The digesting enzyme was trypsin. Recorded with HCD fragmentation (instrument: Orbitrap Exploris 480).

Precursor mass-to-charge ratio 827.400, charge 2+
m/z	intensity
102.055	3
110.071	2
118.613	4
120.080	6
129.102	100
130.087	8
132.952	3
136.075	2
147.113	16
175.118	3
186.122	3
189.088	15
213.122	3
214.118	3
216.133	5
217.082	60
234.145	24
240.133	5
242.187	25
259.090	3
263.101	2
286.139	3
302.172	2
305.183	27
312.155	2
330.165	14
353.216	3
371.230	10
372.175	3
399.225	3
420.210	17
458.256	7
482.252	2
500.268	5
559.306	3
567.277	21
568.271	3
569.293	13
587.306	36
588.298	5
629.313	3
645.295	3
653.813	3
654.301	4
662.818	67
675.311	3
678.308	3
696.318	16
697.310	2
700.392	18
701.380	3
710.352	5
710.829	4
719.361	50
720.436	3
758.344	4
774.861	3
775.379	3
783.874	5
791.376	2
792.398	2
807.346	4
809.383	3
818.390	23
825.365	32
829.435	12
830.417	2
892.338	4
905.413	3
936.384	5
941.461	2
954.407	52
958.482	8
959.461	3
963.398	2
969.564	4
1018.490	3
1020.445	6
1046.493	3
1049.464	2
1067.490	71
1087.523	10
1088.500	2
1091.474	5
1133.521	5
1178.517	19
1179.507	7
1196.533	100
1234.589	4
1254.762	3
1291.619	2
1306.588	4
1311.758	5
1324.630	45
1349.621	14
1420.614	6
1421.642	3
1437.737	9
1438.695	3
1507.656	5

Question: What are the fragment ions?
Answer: 147.113 (y1 +K) | 234.145 (y2 +S) | 305.183 (y3 +A) | 420.210 (y4 +D) | 567.277 (y5 +F) | 696.318 (y6 +E) | 825.365 (y7 +E) | 954.407 (y8 +E) | 1067.490 (y9 +L) | 1196.533 (y10 +E) | 1324.630 (y11 +K) | 662.818 (y11++) | 719.361 (y12++ +I) | 783.874 (y13++ +E) | 217.082 (b2 +SE) | 330.165 (b3 +I) | 458.256 (b4 +K) | 587.306 (b5 +E) | 700.392 (b6 +L) | 829.435 (b7 +E) | 958.482 (b8 +E) | 1087.523 (b9 +E) | 1234.589 (b10 +F) | 1349.621 (b11 +D) | 675.311 (b11++) | 710.829 (b12++ +A) | 129.102 (y1-H2O) | 130.087 (y1-NH3) | 216.133 (y2-H2O) | 678.308 (y6-H2O) | 807.346 (y7-H2O) | 1178.517 (y10-H2O) | 1179.507 (y10-NH3) | 653.813 (y11-H2O++) | 654.301 (y11-NH3++) | 710.352 (y12-H2O++) | 312.155 (b3-H2O) | 569.293 (b5-H2O) | 189.088 (a2) | 302.172 (a3) | 559.306 (a5) | 818.390 (precursor-H2O++) | 242.187 (int IK) | 263.101 (int FD) | 353.216 (int EIK-H2O) | 371.230 (int EIK) | 372.175 (int ELE) | 102.055 (immonium E) | 120.080 (immonium F)

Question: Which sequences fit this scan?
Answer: SEIKELEEEFDASK
Confidence: almost certain
Lower-ranked matches: none